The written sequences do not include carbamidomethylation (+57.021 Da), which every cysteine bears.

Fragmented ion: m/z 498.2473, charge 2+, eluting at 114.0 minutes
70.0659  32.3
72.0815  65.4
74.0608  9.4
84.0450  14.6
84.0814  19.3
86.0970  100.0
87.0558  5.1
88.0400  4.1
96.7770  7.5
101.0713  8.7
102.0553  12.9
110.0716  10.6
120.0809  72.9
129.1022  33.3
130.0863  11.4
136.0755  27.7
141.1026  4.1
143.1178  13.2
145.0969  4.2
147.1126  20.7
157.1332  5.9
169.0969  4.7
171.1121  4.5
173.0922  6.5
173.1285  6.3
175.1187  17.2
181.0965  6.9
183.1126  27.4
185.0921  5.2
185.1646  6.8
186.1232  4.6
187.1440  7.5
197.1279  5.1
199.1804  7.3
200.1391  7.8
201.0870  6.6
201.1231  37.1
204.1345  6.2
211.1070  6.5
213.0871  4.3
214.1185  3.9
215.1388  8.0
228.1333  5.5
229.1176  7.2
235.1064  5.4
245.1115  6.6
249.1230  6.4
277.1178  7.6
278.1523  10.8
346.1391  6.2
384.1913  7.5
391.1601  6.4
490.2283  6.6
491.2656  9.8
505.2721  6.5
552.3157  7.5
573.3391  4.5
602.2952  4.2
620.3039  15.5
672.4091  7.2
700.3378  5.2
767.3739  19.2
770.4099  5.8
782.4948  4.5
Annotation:
- y1 +K, 147.1126
- y2 +M, 278.1523
- y4 +NV, 491.2656
- y5 +E, 620.3039
- y6 +F, 767.3739
- y6++, 384.1913
- b2 +EV, 229.1176
- y1-H2O, 129.1022
- y1-NH3, 130.0863
- y5-H2O, 602.2952
- b2-H2O, 211.1070
- a1, 102.0553
- a2, 201.1231
- int FEN, 391.1601
- int VFEN, 490.2283
- imm V, 72.0815
- imm E-H2O, 84.0450
- imm K-NH3, 84.0814
- imm N, 87.0558
- imm F, 120.0809
Sequences that fit:
1. EVFENVMK [very strong]
Precursor error: +0.7 ppm
Intensity explained: 46%
Backbone bonds with an ion: 5 of 7
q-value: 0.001
Order not fixed by the main ion series: E1-V2, N5-V6

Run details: Experimental condition: organism: Synechococcus; treatment: cyanophage infection. Digestion of the proteins employed trypsin. Data were collected with HCD fragmentation on Q Exactive.